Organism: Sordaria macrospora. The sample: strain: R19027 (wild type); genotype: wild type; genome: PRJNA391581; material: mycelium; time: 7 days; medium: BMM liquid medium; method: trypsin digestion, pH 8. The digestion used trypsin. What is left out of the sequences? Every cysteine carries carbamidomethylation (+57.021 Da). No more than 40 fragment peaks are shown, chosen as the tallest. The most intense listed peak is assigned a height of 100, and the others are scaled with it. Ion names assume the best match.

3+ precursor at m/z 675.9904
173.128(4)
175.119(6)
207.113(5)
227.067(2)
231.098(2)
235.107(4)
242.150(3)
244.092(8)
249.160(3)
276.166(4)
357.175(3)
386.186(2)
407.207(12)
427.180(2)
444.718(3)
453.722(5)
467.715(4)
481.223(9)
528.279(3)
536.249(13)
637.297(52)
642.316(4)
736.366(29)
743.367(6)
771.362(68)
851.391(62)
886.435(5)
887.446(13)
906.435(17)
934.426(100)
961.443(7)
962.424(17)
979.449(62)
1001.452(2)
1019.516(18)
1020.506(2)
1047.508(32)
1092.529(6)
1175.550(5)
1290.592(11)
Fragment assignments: 175.119 [y1+ +R], 276.166 [y2+ +T], 407.207 [y3+ +M], 536.249 [y4+ +E], 637.297 [y5+ +T], 736.366 [y6+ +V], 851.391 [y7+ +D], 979.449 [y8+ +Q], 1092.529 [y9+ +I], 528.279 [b4+], 642.316 [b6+ +GG], 771.362 [b7+ +E], 386.186 [b7++], 934.426 [b8+ +Y], 467.715 [b8++], 1047.508 [b9+ +I], 1290.592 [b11+ +QD], 961.443 [y8-H2O+], 962.424 [y8-NH3+], 481.223 [y8-H2O++], 743.367 [a7+], 906.435 [a8+], 1019.516 [a9+], 231.098 [internal TE], 242.150 [internal IQ], 244.092 [internal QD], 357.175 [internal IQD]
Interpretation: LREEGGEYIQDVTEMTR (almost certain, 99%)
Elemental formula: C84H136N24O32S; Calculated mass: 2024.9473 Da; Matched intensity: 91%; Cleavages seen: 12 of 16; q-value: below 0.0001; Protein: RNB domain-containing protein (SMACR_07544, A0A8S8ZWR5); Position in protein: 1315-1331; Organism: Sordaria macrospora; Neutral mass: 2024.949 Da; Order not shown by the fragments: L1-E4